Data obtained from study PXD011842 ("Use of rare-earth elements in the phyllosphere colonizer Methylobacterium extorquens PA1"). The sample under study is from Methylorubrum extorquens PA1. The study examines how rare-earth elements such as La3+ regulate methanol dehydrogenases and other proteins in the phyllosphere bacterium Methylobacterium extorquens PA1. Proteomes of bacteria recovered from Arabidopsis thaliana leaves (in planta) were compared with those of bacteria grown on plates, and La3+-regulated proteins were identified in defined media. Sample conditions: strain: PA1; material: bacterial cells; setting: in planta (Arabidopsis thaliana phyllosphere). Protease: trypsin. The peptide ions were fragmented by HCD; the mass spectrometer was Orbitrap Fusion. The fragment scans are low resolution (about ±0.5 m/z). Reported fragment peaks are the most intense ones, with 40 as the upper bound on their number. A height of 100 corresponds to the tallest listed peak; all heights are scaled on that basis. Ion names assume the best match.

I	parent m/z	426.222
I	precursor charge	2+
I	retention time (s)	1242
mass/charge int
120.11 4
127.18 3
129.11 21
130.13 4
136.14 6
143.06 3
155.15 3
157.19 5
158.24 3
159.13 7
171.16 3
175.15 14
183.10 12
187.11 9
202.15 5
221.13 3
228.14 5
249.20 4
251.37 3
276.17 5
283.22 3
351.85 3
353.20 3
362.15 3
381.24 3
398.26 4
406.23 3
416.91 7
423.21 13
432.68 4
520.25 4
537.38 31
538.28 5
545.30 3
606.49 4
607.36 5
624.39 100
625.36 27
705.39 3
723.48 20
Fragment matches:
175.15 → y1 +R
276.17 → y2 +T
423.21 → y3 +F
537.38 → y4 +N
624.39 → y5 +S
723.48 → y6 +V
129.11 → b2 +GA
228.14 → b3 +V
157.19 → y1-H2O
406.23 → y3-NH3
520.25 → y4-NH3
607.36 → y5-NH3
705.39 → y6-H2O
120.11 → imm(F)
538.28 → y4 M+1
625.36 → y5 M+1
Putative peptide: GAVSNFTR (confidence 99%)
Calculated mass: 850.4297 Da
Explained intensity: 71%
Backbone bonds with an ion: 6 of 7
Observed mass: 850.429 Da